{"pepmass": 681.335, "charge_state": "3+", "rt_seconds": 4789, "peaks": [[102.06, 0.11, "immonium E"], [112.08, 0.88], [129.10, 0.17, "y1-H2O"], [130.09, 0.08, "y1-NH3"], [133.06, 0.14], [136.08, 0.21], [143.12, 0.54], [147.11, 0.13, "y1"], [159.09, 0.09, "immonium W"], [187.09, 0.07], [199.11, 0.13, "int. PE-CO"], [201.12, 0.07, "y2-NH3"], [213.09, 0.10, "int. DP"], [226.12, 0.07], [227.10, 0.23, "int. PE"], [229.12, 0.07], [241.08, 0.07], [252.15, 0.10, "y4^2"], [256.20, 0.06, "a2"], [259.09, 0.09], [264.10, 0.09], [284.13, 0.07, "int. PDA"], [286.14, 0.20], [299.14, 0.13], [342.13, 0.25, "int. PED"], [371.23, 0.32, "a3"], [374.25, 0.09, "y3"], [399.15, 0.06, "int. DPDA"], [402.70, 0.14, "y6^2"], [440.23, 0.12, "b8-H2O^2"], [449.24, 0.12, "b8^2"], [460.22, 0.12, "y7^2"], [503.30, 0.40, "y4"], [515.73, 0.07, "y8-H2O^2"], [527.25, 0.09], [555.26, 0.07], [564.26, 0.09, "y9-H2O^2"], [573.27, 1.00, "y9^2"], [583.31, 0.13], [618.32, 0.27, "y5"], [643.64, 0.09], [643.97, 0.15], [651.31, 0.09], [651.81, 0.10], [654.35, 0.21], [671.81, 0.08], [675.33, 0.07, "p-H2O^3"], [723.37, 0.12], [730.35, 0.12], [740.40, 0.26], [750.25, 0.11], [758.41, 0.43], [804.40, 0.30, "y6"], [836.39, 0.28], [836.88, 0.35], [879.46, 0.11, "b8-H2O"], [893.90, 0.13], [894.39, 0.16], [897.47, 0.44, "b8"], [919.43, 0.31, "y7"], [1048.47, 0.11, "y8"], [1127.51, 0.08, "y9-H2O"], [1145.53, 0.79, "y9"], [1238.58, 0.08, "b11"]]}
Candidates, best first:
1) [+42.0106]-IKDPDASKPEDWDERAK | 95%
PTMs: acetylation on the N-terminus
Matched intensity: 55%
Measured neutral mass: 2040.983 Da

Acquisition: The sample was prepared from Homo sapiens. The sample: material: colorectal tissue, microdissected cells (FFPE); clinical group: adenoma. Proteins were digested with trypsin. Fragmented using HCD.